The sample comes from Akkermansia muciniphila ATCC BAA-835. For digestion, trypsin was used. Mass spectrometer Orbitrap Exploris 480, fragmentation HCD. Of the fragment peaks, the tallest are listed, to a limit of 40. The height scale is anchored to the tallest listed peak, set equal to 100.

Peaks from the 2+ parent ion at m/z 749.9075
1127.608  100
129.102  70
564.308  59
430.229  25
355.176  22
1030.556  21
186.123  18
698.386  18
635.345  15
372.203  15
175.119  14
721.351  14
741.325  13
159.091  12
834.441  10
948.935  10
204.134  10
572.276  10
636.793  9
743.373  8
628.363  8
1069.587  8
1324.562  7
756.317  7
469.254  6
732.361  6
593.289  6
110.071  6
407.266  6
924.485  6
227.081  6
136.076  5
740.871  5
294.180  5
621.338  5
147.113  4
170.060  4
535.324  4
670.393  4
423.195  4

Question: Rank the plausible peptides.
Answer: WGKPPVIGAYPEGK [0.99]

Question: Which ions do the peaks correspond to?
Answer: 129.102 [y1-H2O], 136.076 [immonium Y], 147.113 [y1], 159.091 [immonium W], 186.123 [y2-H2O], 204.134 [y2], 294.180 [int(PPV)], 355.176 [b3-NH3], 372.203 [b3], 407.266 [int(PPVI)], 430.229 [y4], 469.254 [b4], 535.324 [int(PPVIGA)], 564.308 [y11^2], 593.289 [y5], 721.351 [y7], 834.441 [y8], 1030.556 [y10], 1069.587 [b10], 1127.608 [y11]